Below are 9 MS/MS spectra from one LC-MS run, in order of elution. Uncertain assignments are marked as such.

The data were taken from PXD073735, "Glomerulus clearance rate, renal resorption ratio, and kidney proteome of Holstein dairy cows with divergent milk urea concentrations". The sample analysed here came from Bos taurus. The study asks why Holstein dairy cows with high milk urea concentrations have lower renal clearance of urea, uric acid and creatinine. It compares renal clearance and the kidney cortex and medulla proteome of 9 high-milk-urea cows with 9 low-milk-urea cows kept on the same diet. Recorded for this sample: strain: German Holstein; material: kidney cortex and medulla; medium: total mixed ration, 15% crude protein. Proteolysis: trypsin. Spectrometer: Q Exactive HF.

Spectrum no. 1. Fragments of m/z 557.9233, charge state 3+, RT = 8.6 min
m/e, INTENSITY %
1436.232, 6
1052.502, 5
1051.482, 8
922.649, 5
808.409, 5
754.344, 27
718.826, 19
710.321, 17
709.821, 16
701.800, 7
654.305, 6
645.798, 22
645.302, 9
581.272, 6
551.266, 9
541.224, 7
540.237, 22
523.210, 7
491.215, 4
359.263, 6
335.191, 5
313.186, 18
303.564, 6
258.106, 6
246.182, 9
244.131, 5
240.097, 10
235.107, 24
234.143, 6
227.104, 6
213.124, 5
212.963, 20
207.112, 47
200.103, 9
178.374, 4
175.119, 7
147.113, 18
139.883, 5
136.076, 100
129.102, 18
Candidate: YAEQQNEEKSETSK selected as M+1
Estimated confidence: 99%
Lower-ranked matches: none close
Fragment assignments: 129.102 -> y(1)-H2O | 136.076 -> Y immonium | 147.113 -> y(1) | 207.112 -> a(2) | 234.143 -> y(2) | 235.107 -> b(2) | 240.097 -> int. EQ-H2O | 258.106 -> int. EQ | 335.191 -> y(3) | 551.266 -> y(5) | 581.272 -> y(10)-H2O(2+) | 645.302 -> y(11)-H2O(2+) | 645.798 -> y(11)-NH3(2+) | 654.305 -> y(11)(2+) | 709.821 -> y(12)-H2O(2+) | 710.321 -> y(12)-NH3(2+) | 718.826 -> y(12)(2+) | 754.344 -> y(13)(2+) | 808.409 -> y(7) | 1051.482 -> y(9)

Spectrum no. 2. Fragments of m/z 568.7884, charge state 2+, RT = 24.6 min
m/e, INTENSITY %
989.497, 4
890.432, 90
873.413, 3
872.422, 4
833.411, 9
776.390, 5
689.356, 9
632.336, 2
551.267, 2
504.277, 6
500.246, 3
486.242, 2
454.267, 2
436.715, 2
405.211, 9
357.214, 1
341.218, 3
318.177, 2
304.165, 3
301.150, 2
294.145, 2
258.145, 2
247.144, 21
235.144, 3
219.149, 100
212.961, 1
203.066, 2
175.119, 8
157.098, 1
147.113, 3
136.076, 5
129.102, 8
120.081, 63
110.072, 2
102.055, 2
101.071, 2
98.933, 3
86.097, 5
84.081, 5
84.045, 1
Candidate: FVGGSGQVSE(me)R
Estimated confidence: 90%
Lower-ranked matches: none close
Fragment assignments: 84.045 -> Q-NH3 immonium | 101.071 -> Q immonium | 120.081 -> F immonium | 129.102 -> int. VG-CO | 157.098 -> int. VG | 175.119 -> y(1) | 219.149 -> a(2) | 247.144 -> b(2) | 301.150 -> y(2)-NH3 | 304.165 -> b(3) | 318.177 -> y(2) | 405.211 -> y(3) | 436.715 -> y(9)-H2O(2+) | 504.277 -> y(4) | 632.336 -> y(5) | 689.356 -> y(6) | 776.390 -> y(7) | 833.411 -> y(8) | 872.422 -> y(9)-H2O | 873.413 -> y(9)-NH3 | 890.432 -> y(9) | 989.497 -> y(10)

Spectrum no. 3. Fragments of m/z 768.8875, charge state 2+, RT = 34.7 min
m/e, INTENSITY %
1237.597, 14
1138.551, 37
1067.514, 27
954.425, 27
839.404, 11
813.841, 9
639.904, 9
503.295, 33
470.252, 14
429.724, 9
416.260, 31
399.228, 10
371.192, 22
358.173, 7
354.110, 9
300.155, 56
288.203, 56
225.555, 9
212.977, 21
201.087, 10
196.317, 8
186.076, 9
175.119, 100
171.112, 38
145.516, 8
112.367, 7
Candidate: VAEVALDKGC(triox)SQLR
Estimated confidence: 85%
Lower-ranked matches: none close
Fragment assignments: 171.112 -> b(2) | 175.119 -> y(1) | 201.087 -> int. AE | 288.203 -> y(2) | 300.155 -> b(3) | 371.192 -> int. AEVA | 399.228 -> b(4) | 416.260 -> y(3) | 503.295 -> y(4) | 839.404 -> y(7) | 954.425 -> y(8) | 1067.514 -> y(9) | 1138.551 -> y(10)

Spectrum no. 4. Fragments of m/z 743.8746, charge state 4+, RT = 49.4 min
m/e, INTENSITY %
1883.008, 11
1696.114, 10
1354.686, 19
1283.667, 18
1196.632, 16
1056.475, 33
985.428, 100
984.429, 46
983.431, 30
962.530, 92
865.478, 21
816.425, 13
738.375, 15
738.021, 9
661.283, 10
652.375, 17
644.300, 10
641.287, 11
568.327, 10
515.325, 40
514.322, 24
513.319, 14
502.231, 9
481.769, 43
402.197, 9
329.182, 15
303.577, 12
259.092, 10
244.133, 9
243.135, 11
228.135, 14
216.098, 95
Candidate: SQIEELKQQNYQQASSFPPHEELLK selected as M+1
Estimated confidence: 75%
Lower-ranked matches: SQIEELKQQN(deam)YQQASSFPPHEELLK 5%
The 1 Da shift has two readings: isotope or deamidation.
Fragment assignments (best match): 216.098 -> b(2) | 243.135 -> int. IE | 259.092 -> int. EE | 329.182 -> b(3) | 481.769 -> y(8)(2+) | 865.478 -> y(7) | 962.530 -> y(8) | 1196.632 -> y(10) | 1283.667 -> y(11)

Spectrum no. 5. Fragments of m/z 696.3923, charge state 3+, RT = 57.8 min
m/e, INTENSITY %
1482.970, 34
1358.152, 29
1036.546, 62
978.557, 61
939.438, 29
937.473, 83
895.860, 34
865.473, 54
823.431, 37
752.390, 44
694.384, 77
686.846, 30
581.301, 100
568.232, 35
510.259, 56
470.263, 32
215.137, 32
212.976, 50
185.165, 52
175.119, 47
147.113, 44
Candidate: LPKVIGNQSLVNELAYTAR selected as M+1
Estimated confidence: 80%
Lower-ranked matches: LPKVIGN(deam)QSLVNELAYTAR 5%
The 1 Da shift has two readings: isotope or deamidation.
Fragment assignments (best match): 175.119 -> y(1) | 510.259 -> y(4) | 581.301 -> y(5) | 694.384 -> y(6) | 823.431 -> y(7) | 865.473 -> y(16)-H2O(2+) | 937.473 -> y(8) | 1036.546 -> y(9)

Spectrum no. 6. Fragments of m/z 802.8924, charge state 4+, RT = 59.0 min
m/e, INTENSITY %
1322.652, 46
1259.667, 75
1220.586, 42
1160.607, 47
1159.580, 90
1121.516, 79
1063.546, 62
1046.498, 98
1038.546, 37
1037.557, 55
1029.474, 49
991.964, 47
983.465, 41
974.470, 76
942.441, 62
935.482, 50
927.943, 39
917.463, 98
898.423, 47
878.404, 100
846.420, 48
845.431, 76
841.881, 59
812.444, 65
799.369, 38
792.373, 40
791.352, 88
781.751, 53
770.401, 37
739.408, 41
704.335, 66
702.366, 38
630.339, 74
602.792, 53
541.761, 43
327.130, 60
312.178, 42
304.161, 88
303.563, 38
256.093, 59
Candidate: VLEDNKLPGAIC(pam)SLTC(pam)GGADIGTAM(ox)AKDER selected as M+2
Estimated confidence: 85%
Lower-ranked matches: VLEDN(deam)KLPGAIC(pam)SLTC(pam)GGADIGTAM(ox)AKDER selected as M+1 5%
The 1 Da shift has two readings: isotope or deamidation.
Fragment assignments (best match): 304.161 -> y(2) | 602.792 -> y(11)-H2O(2+) | 704.335 -> y(14)(2+) | 791.352 -> y(15)(2+) | 812.444 -> b(7) | 841.881 -> y(16)(2+) | 898.423 -> y(17)(2+) | 917.463 -> y(26)(3+) | 1037.557 -> b(10)

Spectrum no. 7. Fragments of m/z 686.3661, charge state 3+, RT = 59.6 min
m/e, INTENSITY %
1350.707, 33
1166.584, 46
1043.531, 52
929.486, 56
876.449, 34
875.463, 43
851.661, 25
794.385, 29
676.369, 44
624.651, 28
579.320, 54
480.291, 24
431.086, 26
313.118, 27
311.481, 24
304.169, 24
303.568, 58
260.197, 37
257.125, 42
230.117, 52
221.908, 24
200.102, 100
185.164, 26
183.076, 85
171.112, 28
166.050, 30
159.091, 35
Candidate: AQGLVTHAIYQQAQ(deam)C(pam)LLK
Estimated confidence: 85%
Lower-ranked matches: none close
Fragment assignments: 171.112 -> int. GL | 183.076 -> b(2)-NH3 | 200.102 -> b(2) | 257.125 -> b(3) | 260.197 -> y(2) | 676.369 -> y(5) | 875.463 -> y(7) | 1166.584 -> y(9) | 1350.707 -> y(11)

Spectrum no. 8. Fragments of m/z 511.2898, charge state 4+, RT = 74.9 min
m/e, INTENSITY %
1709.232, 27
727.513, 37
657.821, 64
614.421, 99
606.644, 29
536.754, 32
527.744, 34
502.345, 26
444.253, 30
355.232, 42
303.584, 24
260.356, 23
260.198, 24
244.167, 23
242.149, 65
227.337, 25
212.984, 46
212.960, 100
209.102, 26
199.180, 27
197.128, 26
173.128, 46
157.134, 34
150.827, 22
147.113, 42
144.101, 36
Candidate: AHKEFGDSLSLEILQIIK selected as M+1
Estimated confidence: 90%
Lower-ranked matches: none close
Fragment assignments: 147.113 -> y(1) | 209.102 -> b(2) | 260.198 -> y(2) | 355.232 -> int. ILQ | 527.744 -> b(10)-H2O(2+) | 536.754 -> b(10)(2+) | 614.421 -> y(5) | 657.821 -> b(12)(2+) | 727.513 -> y(6)

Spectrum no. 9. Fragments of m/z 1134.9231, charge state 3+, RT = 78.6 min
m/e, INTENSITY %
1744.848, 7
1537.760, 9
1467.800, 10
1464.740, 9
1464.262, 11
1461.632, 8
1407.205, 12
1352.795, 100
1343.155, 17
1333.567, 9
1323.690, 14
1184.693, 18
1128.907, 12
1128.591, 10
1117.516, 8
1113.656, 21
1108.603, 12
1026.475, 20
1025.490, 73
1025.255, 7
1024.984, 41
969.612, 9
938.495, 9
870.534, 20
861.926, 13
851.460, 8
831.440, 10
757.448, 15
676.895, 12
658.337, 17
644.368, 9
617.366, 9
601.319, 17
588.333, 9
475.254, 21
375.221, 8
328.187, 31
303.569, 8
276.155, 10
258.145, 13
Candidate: not identified